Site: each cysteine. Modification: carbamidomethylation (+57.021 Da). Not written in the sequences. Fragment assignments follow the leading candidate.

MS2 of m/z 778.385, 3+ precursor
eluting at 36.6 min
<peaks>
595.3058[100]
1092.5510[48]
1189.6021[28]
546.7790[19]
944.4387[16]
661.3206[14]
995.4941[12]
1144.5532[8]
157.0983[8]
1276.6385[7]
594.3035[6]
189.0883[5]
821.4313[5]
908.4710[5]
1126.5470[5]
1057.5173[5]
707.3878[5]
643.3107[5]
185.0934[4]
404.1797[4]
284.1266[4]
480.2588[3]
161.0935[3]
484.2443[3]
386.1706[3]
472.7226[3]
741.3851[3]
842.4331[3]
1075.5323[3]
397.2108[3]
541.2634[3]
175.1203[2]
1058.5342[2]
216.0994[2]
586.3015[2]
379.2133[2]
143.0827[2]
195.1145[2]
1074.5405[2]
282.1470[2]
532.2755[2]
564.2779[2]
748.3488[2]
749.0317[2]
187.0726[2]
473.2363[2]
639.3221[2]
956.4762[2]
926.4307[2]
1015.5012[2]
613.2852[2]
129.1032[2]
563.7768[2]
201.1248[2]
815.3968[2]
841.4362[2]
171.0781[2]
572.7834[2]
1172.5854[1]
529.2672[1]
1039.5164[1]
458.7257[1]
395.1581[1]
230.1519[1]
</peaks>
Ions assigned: y1 at 175.1203, y3 at 379.2133, y4 at 480.2588, y5 at 594.3035, y6 at 707.3878, y7 at 821.4313, y8 at 908.4710, y9 at 995.4941, y10 at 1092.5510, y10++ at 546.7790, y11 at 1189.6021, y11++ at 595.3058, y12 at 1276.6385, b2 at 189.0883, b4 at 404.1797, b5 at 532.2755, b6 at 661.3206, b8 at 815.3968, b9 at 944.4387, b9++ at 472.7226, b10 at 1057.5173, b10++ at 529.2672, b11 at 1144.5532, b11++ at 572.7834, y10-H2O at 1074.5405, y10-NH3 at 1075.5323, y11-NH3 at 1172.5854, y11-H2O++ at 586.3015, b2-H2O at 171.0781, b4-H2O at 386.1706, b6-H2O at 643.3107, b9-H2O at 926.4307, b10-H2O at 1039.5164, b11-H2O at 1126.5470, b11-H2O++ at 563.7768, b15-NH3++ at 748.3488, a2 at 161.0935, int. SP-CO at 157.0983, int. SP at 185.0934, int. GE at 187.0726, int. PP at 195.1145, int. IS at 201.1248, int. TN at 216.0994, int. TK at 230.1519, int. SPP at 282.1470, int. EPG at 284.1266, int. PGEI at 397.2108, int. NTKE at 473.2363, int. PGEIS at 484.2443, b11-H2O++ M+1 at 564.2779
Sequences that fit: {"STNTKEPGEISPPSSNLNTGFR": "99%"}
PTMs: none
Molecular formula: C98H157N29O37
Calculated mass: 2332.1295 Da
Intensity explained: 93%
Bonds covered: 17 of 21
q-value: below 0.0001
Observed mass: 2332.133 Da
Residues the ladder does not order: S1-T2, N3-T4, P7-G8, G20-F21

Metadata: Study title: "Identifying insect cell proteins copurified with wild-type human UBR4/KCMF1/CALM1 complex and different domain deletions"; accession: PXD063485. Organism of origin: Trichoplusia ni. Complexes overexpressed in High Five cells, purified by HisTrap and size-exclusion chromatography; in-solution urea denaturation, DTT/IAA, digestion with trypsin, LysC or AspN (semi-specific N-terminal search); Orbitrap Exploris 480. Recorded for this sample: strain: High Five cells; material: purified recombinant human UBR4/KCMF1/CALM1 complex with copurified insect proteins; extract: HisTrap affinity and size-exclusion purification. The proteins had been digested by trypsin. Spectra were acquired by HCD fragmentation; the instrument was Orbitrap Exploris 480.